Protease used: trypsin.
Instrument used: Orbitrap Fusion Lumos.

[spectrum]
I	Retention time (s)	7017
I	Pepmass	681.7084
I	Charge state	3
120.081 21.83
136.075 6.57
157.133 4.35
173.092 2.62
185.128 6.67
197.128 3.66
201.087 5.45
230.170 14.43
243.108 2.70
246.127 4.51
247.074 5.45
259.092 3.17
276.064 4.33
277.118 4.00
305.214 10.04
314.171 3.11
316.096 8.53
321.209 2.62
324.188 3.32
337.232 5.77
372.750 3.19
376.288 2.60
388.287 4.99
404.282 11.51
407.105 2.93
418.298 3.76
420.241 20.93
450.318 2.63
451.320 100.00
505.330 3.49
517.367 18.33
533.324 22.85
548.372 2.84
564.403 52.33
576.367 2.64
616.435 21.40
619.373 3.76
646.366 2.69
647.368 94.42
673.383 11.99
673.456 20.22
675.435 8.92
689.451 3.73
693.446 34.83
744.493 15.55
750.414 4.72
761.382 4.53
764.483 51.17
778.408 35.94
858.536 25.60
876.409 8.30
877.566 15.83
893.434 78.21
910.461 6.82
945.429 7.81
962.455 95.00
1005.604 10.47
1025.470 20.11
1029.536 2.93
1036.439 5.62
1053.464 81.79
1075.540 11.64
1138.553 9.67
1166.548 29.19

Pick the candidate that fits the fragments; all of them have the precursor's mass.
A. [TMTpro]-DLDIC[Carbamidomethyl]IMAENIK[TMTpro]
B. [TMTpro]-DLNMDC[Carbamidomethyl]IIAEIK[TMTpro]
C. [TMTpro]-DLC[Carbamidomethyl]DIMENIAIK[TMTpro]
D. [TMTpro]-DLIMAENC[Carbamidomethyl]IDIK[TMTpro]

Answer B: [TMTpro]-DLNMDC[Carbamidomethyl]IIAEIK[TMTpro].

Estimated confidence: 0.99
Fragment ions: 157.133 [internal-IA-CO], 173.092 [internal-AE-CO], 185.128 [internal-IA], 201.087 [internal-AE], 247.074 [internal-MD], 276.064 [internal-DC[Carbamidomethyl]], 305.214 [cleaved tag], 314.171 [internal-IAE], 407.105 [internal-MDC[Carbamidomethyl]], 420.241 [b1+], 451.320 [y1+], 505.330 [a2+], 533.324 [b2+], 564.403 [y2+], 619.373 [a3+], 647.368 [b3+], 675.435 [y3-H2O+], 693.446 [y3+], 750.414 [a4+], 761.382 [b4-NH3+], 764.483 [y4+], 778.408 [b4+], 876.409 [b5-NH3+], 877.566 [y5+], 893.434 [b5+], 1025.470 [a6+], 1036.439 [b6-NH3+], 1053.464 [b6+], 1138.553 [a7+], 1166.548 [b7+]